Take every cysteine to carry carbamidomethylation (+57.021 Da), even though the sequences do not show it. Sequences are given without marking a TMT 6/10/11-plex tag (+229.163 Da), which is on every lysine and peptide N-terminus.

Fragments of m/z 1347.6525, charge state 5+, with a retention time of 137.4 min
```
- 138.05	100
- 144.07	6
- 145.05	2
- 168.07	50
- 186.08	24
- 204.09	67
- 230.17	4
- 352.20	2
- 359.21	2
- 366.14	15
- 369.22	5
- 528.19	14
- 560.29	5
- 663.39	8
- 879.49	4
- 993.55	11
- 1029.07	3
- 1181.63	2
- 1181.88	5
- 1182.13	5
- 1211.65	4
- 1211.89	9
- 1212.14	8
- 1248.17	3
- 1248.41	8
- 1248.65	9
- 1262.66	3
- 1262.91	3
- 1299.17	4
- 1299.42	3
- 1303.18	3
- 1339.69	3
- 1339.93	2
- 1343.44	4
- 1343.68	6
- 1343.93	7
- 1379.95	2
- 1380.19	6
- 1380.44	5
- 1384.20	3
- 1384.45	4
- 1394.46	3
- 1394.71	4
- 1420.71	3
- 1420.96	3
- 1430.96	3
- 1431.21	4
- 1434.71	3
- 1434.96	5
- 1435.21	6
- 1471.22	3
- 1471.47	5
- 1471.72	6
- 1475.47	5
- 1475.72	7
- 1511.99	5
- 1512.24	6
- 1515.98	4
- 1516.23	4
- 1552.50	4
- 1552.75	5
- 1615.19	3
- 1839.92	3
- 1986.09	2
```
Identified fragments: nothing assigned
Likeliest peptide: unknown
Measured neutral mass: 6733.226 Da

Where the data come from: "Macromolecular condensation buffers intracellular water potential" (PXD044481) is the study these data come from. Taxon: Mus musculus. Sample conditions: material: primary lung fibroblasts; tmt channels: control, hypoosmotic, hyperosmotic, low temperature, high temperature (duplicates) mixed in one run. Peptides were generated by digestion with trypsin. Precursors were fragmented using HCD; instrument: Q Exactive.